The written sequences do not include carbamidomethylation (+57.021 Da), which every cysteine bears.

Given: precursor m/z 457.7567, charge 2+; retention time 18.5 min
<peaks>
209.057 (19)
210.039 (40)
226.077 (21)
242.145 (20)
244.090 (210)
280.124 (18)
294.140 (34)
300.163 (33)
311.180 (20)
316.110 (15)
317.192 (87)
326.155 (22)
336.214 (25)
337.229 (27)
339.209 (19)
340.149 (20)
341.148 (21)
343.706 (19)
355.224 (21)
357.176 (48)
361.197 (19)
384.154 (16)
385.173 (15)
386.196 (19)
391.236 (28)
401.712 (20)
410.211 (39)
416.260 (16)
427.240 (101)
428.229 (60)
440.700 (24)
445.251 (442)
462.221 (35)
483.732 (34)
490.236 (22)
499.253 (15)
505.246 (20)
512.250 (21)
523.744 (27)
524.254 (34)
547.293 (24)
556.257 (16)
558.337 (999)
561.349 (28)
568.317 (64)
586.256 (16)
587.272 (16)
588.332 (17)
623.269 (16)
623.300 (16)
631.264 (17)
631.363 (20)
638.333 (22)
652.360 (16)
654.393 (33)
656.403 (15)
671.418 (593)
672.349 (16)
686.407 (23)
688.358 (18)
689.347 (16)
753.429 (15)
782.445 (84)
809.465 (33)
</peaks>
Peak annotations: 317.192 y3, 445.251 y4, 558.337 y5, 671.418 y6, 336.214 y6^2, 244.090 b2, 357.176 b3, 300.163 y3-NH3, 427.240 y4-H2O, 428.229 y4-NH3, 654.393 y6-NH3, 782.445 y7-NH3, 340.149 b3-NH3
Proposed sequence: DQIIQAAR
Conf.: confident, 99%
Chemical formula: C38H67N13O13 | Mass error: +0.8 ppm | Explained intensity: 71% | Order not shown by the fragments: D1-Q2, A6-R8

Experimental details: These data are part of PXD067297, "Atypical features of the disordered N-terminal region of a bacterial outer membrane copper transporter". The specimen is from Caulobacter vibrioides NA1000. Recorded for this sample: strain: NA1000; medium: PYE. Proteolysis: trypsin. Instrument for these spectra: timsTOF Pro.